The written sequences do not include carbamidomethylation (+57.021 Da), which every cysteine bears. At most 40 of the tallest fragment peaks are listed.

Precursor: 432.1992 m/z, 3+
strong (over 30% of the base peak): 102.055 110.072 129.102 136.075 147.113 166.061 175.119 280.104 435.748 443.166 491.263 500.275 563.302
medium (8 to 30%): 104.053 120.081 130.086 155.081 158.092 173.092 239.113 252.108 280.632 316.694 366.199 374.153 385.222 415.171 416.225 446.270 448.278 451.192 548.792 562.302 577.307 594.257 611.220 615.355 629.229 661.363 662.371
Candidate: (+27.99)-HEVGHIDNSMK
Est. probability: 40%
Close rivals: something unlisted (prob. 60%)
Observed mass: 1293.576 Da
Identified fragments: 147.113 y1, 594.257 y5, 166.061 b1, 451.192 b4, 129.102 y1-H2O, 130.086 y1-NH3, 102.055 immonium E, 104.053 immonium M, 110.072 immonium H

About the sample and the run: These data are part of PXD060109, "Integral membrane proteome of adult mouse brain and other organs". Derived from Mus musculus. Sample conditions: genotype: wild type; material: spleen; extract: integral membrane fraction (carbonate-extracted); time: adult. The digestion used trypsin.